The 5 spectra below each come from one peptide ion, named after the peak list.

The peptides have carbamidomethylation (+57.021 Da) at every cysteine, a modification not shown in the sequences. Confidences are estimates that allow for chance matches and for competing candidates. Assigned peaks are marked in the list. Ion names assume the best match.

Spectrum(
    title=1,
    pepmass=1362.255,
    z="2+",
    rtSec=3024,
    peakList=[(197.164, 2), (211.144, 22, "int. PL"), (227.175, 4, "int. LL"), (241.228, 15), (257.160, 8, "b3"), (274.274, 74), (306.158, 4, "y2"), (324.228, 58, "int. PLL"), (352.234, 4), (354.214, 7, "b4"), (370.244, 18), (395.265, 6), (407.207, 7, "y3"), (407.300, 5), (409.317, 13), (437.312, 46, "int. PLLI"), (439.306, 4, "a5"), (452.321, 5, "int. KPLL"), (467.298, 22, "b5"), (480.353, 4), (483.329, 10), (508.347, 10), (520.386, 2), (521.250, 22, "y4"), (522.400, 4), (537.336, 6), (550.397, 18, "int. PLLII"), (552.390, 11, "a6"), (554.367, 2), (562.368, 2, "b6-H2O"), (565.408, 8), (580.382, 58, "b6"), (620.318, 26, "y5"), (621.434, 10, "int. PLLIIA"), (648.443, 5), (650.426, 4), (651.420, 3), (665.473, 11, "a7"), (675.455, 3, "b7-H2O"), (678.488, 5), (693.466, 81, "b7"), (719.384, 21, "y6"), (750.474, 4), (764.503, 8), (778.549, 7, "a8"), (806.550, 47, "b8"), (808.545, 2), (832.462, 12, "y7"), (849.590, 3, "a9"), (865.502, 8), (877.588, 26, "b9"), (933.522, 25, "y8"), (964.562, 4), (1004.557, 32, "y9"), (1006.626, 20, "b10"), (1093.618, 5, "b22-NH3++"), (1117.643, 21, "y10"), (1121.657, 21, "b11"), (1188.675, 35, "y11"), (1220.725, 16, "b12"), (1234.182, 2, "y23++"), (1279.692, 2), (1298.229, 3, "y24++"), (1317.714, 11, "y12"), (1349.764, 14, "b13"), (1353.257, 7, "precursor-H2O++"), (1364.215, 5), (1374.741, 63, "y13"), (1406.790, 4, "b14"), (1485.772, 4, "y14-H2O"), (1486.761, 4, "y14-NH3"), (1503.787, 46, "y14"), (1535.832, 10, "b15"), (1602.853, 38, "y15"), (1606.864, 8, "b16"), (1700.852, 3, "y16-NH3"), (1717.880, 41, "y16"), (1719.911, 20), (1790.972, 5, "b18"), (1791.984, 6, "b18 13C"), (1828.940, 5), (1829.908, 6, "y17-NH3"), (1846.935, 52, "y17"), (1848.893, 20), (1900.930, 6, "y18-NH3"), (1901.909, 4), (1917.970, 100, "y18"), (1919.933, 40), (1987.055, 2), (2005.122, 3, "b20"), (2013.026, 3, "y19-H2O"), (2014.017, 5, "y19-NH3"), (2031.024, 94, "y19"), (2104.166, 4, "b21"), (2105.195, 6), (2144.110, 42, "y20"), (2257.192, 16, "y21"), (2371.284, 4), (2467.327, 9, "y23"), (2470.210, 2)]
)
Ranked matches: {"AGKPLLIIAEDVEGEALATLVVNTMR": 0.99}

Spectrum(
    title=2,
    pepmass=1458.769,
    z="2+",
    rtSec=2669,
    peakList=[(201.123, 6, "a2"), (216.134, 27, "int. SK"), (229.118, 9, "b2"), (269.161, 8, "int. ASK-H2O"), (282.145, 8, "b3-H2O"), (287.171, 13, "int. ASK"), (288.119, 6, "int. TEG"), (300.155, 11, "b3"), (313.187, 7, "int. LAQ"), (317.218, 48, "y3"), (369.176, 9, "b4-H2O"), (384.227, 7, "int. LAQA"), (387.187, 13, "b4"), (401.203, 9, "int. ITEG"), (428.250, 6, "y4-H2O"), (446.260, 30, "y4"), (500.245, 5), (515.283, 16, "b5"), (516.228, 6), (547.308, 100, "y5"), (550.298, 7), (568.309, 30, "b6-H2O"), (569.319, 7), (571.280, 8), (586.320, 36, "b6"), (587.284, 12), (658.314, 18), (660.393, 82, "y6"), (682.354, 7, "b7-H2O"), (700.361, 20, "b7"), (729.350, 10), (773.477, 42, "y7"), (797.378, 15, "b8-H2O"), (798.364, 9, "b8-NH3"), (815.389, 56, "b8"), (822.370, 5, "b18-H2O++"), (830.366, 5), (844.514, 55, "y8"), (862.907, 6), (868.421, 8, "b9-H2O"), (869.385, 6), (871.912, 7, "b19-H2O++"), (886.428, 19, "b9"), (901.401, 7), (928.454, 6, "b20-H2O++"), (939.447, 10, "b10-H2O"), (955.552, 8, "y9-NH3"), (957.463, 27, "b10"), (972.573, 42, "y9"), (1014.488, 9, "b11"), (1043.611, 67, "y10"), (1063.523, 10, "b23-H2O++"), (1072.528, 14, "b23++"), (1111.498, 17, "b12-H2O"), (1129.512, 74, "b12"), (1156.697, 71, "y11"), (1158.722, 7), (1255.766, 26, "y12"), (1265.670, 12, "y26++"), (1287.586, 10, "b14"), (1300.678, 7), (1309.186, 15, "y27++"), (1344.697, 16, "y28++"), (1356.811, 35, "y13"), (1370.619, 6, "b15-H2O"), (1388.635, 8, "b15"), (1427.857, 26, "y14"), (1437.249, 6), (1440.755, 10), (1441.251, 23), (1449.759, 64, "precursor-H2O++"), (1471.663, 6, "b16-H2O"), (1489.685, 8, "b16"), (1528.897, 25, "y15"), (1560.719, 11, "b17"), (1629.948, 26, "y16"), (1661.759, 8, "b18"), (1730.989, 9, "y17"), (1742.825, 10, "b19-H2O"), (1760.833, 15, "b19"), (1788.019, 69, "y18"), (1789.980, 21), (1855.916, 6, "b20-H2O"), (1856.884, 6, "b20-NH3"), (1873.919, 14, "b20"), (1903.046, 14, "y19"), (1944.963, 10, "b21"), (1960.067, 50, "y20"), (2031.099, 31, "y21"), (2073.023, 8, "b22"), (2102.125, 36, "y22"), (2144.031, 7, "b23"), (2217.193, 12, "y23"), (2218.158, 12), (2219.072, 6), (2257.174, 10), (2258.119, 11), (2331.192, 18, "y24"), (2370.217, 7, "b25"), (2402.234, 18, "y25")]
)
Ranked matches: {"EVASKANDAAGDGTTTATVLAQAIITEGLK": 0.99}

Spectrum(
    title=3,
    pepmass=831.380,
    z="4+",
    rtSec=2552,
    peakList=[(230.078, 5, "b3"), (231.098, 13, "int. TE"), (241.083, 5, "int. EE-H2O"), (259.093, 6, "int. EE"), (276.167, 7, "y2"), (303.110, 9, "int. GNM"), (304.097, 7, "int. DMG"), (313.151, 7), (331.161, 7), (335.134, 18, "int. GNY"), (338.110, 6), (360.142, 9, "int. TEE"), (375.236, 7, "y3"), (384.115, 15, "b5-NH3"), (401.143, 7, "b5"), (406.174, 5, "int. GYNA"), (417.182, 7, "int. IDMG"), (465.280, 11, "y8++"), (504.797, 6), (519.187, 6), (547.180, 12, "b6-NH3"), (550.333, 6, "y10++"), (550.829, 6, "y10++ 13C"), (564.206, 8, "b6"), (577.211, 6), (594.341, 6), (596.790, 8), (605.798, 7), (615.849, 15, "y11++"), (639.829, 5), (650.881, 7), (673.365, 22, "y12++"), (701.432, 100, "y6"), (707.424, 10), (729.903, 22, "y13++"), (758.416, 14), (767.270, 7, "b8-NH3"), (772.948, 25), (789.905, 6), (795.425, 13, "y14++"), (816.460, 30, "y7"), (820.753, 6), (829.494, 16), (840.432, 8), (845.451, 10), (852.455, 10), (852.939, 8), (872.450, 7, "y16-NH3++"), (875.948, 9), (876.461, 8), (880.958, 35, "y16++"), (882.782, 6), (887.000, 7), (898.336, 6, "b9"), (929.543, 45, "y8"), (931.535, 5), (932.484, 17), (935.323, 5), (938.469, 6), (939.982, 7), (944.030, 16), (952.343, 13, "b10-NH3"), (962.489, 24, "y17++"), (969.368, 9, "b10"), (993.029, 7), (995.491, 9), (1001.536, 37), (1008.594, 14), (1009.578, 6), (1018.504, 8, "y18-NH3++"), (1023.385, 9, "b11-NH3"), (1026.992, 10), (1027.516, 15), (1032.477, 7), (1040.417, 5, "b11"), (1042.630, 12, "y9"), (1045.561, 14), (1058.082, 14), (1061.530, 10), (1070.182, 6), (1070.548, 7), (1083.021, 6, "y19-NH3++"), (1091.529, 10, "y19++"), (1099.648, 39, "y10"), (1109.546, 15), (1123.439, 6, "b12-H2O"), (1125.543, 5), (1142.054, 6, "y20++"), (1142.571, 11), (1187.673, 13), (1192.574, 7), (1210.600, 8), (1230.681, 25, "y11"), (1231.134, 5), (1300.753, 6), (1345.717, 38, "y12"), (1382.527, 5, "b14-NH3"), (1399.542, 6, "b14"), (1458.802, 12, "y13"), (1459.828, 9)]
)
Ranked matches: {"GGDGNYGYNAATEEYGNMIDMGILDPTKVTR": 0.99}

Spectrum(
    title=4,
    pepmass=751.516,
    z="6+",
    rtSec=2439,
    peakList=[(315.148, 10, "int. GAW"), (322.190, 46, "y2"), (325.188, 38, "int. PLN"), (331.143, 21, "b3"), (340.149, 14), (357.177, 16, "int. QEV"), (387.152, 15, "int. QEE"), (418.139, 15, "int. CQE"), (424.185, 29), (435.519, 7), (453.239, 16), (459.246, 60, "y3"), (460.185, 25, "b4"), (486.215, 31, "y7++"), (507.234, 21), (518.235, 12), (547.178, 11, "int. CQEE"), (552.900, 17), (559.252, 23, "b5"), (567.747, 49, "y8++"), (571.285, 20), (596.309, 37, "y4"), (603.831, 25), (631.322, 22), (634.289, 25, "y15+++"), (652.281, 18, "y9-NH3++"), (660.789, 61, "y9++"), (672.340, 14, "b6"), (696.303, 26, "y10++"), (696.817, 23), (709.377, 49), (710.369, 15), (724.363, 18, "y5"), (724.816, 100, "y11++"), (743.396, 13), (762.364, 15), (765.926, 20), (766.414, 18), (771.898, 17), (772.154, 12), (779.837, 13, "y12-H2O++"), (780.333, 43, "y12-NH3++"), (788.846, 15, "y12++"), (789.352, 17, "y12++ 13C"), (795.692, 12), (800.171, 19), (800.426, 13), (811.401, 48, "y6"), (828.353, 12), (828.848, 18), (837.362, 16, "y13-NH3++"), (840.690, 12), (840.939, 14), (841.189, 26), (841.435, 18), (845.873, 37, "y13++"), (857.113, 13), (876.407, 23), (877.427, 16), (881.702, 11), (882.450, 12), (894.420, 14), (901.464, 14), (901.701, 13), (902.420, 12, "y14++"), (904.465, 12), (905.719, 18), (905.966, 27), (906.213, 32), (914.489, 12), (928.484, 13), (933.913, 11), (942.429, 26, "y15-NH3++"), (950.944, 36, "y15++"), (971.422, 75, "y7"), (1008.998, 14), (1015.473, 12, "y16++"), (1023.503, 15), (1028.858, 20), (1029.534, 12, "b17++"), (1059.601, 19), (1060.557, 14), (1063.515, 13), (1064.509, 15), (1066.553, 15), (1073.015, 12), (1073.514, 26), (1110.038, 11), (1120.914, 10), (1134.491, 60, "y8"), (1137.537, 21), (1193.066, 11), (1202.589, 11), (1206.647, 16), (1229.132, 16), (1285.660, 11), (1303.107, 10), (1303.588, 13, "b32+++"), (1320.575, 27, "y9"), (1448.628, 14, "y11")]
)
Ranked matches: {"AMQEVLQQFAHVKDFVWCQEEPLNQGAWYCSQHHFR": 0.99}

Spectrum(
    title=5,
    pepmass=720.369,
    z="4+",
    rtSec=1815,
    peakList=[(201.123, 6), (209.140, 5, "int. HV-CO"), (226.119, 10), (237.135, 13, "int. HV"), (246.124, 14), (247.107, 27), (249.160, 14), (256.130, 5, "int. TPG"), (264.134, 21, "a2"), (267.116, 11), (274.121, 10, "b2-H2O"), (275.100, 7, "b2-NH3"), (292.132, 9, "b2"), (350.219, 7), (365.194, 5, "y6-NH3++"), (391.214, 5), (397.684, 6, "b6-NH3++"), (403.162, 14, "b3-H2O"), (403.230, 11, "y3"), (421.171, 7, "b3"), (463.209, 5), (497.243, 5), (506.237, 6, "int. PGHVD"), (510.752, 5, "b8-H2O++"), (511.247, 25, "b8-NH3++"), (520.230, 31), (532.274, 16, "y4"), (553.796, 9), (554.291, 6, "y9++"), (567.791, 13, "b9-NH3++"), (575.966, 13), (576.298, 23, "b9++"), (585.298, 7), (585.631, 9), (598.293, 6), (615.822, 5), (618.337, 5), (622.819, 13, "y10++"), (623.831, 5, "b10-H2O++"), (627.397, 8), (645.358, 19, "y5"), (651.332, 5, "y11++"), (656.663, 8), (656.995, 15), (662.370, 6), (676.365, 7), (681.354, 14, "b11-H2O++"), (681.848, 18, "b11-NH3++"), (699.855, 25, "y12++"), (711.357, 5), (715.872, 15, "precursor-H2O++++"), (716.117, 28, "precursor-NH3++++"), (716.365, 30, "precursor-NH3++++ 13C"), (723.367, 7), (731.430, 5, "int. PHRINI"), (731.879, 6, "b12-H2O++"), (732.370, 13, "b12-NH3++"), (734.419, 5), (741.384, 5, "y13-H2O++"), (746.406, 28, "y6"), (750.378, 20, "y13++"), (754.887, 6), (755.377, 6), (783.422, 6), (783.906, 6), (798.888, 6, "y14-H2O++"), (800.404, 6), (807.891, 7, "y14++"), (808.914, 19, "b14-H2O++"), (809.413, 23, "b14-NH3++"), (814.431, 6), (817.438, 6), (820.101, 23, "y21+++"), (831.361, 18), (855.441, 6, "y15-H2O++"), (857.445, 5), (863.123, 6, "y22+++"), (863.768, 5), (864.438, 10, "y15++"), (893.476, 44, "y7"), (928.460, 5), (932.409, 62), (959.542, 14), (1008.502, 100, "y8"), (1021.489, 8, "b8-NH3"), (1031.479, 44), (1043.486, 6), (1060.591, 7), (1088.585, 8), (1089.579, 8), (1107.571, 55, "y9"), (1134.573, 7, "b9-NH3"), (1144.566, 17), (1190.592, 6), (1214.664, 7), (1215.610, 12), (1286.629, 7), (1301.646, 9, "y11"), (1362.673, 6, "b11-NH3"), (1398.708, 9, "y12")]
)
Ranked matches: {"QYEPHRINIIDTPGHVDFTIEVER": 0.99}

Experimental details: The proteins underwent trypsin digestion. Tandem mass spectra were obtained on Q Exactive by means of HCD fragmentation.